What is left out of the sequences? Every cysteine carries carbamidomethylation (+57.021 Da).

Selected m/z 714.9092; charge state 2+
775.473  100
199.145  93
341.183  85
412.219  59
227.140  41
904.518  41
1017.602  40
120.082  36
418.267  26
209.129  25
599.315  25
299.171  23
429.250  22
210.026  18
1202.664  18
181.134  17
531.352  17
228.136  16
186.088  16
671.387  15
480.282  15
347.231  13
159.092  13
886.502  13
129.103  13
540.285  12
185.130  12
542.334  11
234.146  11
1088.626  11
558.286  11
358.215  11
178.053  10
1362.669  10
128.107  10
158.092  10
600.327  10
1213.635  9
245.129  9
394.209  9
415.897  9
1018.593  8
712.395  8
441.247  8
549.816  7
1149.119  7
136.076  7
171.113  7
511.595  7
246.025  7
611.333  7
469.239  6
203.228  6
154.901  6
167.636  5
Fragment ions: 234.146 -> y2 +SK, 347.231 -> y3 +L, 418.267 -> y4 +A, 531.352 -> y5 +L, 775.473 -> y7 +PF, 904.518 -> y8 +E, 1017.602 -> y9 +L, 1088.626 -> y10 +A, 227.140 -> b2 +(ac)-AL, 341.183 -> b3 +N, 412.219 -> b4 +A, 129.103 -> y1-H2O, 886.502 -> y8-H2O, 209.129 -> b2-H2O, 394.209 -> b4-H2O, 199.145 -> a2, 158.092 -> int(NA-CO), 185.130 -> int(AL), 186.088 -> int(NA), 228.136 -> int(LN), 245.129 -> int(PF), 299.171 -> int(LNA), 358.215 -> int(PFL), 429.250 -> int(PFLA), 542.334 -> int(PFLAL), 120.082 -> immonium F
Candidate: (ac)-ALNALEPFLALSK - 85%
Mods: acetylation on the N-terminus | Chemical formula: C67H109N15O19 | Calculated monoisotopic mass: 1427.8024 Da | Error: +1.0 ppm | Intensity explained: 72% | Bonds covered: 9 of 12 | Taxon: Gibberella zeae | Neutral mass: 1427.804 Da

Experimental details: This one is from Fusarium graminearum. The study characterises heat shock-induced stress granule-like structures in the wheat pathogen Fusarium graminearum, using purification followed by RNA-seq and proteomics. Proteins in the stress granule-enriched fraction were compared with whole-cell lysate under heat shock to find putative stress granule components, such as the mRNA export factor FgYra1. Sample details: extract: stress granule-enriched fraction. Cleavage enzyme: trypsin. Instrument for these spectra: Q Exactive.